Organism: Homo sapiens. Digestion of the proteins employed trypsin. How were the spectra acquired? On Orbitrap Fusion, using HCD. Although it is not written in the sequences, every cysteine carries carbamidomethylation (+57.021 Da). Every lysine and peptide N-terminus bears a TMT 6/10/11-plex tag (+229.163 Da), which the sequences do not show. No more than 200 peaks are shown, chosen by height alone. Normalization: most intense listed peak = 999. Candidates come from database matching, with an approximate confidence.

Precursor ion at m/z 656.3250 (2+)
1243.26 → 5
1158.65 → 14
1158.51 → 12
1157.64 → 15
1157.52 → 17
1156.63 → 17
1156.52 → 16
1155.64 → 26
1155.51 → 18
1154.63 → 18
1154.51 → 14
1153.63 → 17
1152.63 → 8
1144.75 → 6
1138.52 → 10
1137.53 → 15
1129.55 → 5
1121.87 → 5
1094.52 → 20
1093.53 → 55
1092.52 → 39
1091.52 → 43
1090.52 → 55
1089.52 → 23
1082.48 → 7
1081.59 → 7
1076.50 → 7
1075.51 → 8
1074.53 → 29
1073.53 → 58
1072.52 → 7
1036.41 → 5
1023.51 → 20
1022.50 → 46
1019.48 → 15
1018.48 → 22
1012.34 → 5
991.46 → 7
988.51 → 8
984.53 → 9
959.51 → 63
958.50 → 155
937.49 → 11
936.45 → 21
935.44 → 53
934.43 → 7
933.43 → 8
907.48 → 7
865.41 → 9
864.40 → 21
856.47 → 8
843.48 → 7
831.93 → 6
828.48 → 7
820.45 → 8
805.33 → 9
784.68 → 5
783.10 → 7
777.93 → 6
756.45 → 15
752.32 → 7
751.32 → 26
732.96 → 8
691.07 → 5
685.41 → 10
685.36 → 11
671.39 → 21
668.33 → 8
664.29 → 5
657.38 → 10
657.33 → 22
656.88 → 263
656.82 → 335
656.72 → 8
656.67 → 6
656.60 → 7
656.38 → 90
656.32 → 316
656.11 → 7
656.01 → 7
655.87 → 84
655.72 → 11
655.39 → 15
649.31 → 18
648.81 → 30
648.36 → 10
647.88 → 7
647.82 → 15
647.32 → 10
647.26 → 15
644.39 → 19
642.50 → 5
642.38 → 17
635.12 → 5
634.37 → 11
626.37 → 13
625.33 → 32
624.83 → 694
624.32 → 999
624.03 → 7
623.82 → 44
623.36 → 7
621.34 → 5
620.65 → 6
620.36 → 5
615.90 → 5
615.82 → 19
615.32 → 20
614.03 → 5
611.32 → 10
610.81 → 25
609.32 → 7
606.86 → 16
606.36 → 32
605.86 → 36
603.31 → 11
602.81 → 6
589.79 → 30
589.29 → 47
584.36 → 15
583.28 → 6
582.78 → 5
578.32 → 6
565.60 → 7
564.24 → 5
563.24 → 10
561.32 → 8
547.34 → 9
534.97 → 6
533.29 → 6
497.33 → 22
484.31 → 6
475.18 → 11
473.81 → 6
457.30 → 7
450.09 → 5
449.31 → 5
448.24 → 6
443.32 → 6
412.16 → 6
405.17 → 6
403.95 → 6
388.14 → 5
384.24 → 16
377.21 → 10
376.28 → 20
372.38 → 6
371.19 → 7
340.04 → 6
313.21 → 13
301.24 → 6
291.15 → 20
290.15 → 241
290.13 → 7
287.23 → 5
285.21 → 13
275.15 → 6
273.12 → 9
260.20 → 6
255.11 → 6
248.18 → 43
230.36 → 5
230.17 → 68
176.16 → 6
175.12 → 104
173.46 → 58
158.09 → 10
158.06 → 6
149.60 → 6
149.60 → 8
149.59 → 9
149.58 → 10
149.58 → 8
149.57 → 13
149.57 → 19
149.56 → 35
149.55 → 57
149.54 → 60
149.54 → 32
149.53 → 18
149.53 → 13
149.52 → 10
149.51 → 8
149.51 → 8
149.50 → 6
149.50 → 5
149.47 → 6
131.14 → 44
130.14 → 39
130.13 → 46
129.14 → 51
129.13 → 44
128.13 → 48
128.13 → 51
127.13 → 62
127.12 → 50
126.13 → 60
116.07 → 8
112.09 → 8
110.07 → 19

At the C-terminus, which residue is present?
Arginine, i.e. R.

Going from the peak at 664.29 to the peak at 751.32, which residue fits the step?
Observed 87.03, residue mass 87.03, matched to serine (S).

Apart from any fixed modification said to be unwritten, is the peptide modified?
Yes, the following: oxidation on M1.

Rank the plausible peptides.
M[Oxidation]ALSTASDDR
ID confidence: 99%

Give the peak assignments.
112.09 (imm. R-NH3) | 126.13 (reporter ion) | 127.12 (reporter ion) | 127.13 (reporter ion) | 128.13 (reporter ion) | 128.13 (reporter ion) | 129.13 (reporter ion) | 129.14 (reporter ion) | 130.13 (reporter ion) | 130.14 (reporter ion) | 131.14 (reporter ion) | 158.09 (y1-NH3) | 175.12 (y1) | 230.17 (cleaved tag) | 273.12 (y2-NH3) | 290.15 (y2) | 291.15 (y2 M+1) | 377.21 (b1) | 384.24 (b2-CH4SO) | 388.14 (y3-NH3) | 405.17 (y3) | 448.24 (b2) | 475.18 (y4-NH3) | 497.33 (b3-CH4SO) | 561.32 (b3) | 563.24 (y5) | 564.24 (y5 M+1) | 584.36 (b4-CH4SO) | 620.36 (a4) | 624.32 (prec-CH4SO(2+)) | 624.83 (prec-CH4SO(2+) M+1) | 625.33 (prec-CH4SO(2+) M+2) | 647.26 (y6-NH3) | 647.32 (prec-H2O(2+)) | 647.82 (prec-NH3(2+)) | 648.36 (b4) | 656.32 (prec(2+)) | 664.29 (y6) | 685.41 (b5-CH4SO) | 751.32 (y7) | 752.32 (y7 M+1) | 756.45 (b6-CH4SO) | 820.45 (b6) | 843.48 (b7-CH4SO) | 864.40 (y8) | 865.41 (y8 M+1) | 907.48 (b7) | 935.44 (y9) | 936.45 (y9 M+1) | 958.50 (b8-CH4SO) | 959.51 (b8-CH4SO M+1) | 1022.50 (b8) | 1023.51 (b8 M+1) | 1073.53 (b9-CH4SO) | 1074.53 (b9-CH4SO M+1) | 1137.53 (b9)

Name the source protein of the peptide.
Glypican-1 (GPC1, P35052), residues 405 to 414.